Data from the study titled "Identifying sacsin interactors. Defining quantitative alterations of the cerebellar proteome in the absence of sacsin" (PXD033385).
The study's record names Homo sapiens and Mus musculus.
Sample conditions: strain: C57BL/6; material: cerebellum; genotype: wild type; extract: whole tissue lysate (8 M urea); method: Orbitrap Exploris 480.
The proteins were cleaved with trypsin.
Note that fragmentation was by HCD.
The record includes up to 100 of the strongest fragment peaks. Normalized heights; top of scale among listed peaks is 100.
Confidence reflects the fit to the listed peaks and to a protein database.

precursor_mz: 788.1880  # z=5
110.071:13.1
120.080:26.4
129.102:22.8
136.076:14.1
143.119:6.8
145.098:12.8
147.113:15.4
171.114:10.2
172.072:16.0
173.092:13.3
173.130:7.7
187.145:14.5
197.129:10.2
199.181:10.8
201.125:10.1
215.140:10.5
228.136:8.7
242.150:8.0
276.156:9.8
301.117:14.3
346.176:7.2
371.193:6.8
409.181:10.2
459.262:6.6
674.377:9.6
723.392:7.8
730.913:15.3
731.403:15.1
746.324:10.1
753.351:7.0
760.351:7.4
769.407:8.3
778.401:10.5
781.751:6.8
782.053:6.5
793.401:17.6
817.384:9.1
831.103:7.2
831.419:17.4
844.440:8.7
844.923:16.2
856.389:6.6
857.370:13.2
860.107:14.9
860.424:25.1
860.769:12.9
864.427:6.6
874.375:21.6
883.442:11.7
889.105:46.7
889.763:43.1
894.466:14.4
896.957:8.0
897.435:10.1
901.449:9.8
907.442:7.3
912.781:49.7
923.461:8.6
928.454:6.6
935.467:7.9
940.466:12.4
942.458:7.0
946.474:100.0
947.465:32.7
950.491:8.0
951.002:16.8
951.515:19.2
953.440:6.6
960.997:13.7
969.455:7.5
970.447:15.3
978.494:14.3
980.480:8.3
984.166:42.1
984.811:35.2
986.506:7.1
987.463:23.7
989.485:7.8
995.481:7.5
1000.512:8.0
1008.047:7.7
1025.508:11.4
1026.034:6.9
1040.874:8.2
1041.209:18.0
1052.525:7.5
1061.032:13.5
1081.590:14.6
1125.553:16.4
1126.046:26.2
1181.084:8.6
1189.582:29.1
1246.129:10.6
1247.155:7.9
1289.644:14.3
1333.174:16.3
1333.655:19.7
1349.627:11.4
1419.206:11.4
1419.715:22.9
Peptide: NGESMLNAGLITASSLQEAEQLQREHEQFQHAIEK
Est. probability: 99%
Calculated mass: 3935.9072 Da
Precursor mass error: -0.9 ppm
Matched intensity: 58%
Cleavages seen: 20 of 34
Observed mass: 3935.904 Da
Order taken from the database: N1-G2, S4-N7, L22-E27, Q28-I33
Assignments: y1 at 147.113, y2 at 276.156, y8 at 1000.512, y14^2 at 896.957, y15^2 at 960.997, y16^2 at 1025.508, y17^2 at 1061.032, y18^2 at 1125.553, y19^2 at 1189.582, y19^3 at 793.401, y20^2 at 1246.129, y20^3 at 831.103, y21^2 at 1289.644, y21^3 at 860.107, y22^2 at 1333.174, y22^3 at 889.105, y23^3 at 912.781, y24^2 at 1419.206, y24^3 at 946.474, y25^3 at 984.166, y27^3 at 1040.874, b2 at 172.072, b3 at 301.117, b7 at 746.324, b9 at 874.375, b10 at 987.463, y1-H2O at 129.102, y13-H2O^2 at 831.419, y17-NH3^2 at 1052.525, y19-NH3^2 at 1181.084, b10-H2O at 969.455, b10-NH3 at 970.447, internal GL-CO at 143.119, internal TA-CO at 145.098, internal GL at 171.114, internal TA at 173.092, internal SL-CO at 173.130, internal IT-CO at 187.145, internal IT-H2O at 197.129, internal SL at 201.125, internal IT at 215.140, internal LN at 228.136, internal LQ at 242.150, internal LQE at 371.193, immonium H at 110.071, immonium F at 120.080, y27^3+i at 1041.209, y18^2+i at 1126.046, y24^2+i at 1419.715